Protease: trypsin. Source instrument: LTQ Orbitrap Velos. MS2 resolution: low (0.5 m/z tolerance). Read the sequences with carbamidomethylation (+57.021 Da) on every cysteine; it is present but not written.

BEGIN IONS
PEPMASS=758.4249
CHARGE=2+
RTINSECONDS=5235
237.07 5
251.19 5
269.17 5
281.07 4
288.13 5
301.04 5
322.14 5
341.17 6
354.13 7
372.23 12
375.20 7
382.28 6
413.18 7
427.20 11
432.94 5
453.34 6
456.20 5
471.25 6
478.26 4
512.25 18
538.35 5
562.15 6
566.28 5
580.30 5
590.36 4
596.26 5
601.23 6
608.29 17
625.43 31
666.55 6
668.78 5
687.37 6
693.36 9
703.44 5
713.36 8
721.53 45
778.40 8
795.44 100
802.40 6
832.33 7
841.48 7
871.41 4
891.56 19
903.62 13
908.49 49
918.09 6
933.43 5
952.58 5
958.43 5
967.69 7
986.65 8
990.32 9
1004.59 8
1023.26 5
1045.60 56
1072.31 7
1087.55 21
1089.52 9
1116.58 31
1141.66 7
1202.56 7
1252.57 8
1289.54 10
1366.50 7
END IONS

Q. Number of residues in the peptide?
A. 15 residues in total.

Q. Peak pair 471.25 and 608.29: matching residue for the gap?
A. Difference 137.04, in line with histidine (H) (residue mass 137.06).

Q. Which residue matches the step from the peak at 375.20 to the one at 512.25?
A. Difference 137.05, in line with histidine (H) (residue mass 137.06).

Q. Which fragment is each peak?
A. 375.20 [y3], 512.25 [y4], 625.43 [y5], 795.44 [y7], 908.49 [y8], 1045.60 [y9], 1116.58 [y10], 301.04 [b4], 471.25 [b6], 608.29 [b7], 721.53 [b8], 891.56 [b10], 1004.59 [b11], 1141.66 [b12], 382.28 [b5-H2O], 453.34 [b6-H2O], 590.36 [b7-H2O], 703.44 [b8-H2O], 986.65 [b11-H2O], 372.23 [a5], 580.30 [a7], 693.36 [a8]

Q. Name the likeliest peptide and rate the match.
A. SGVGVAHLGILHAER
Estimated confidence: confident
Alternatives: nothing close

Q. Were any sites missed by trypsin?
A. None were missed.

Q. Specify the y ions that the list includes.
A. y3, y4, y5, y7, y8, y9 and y10.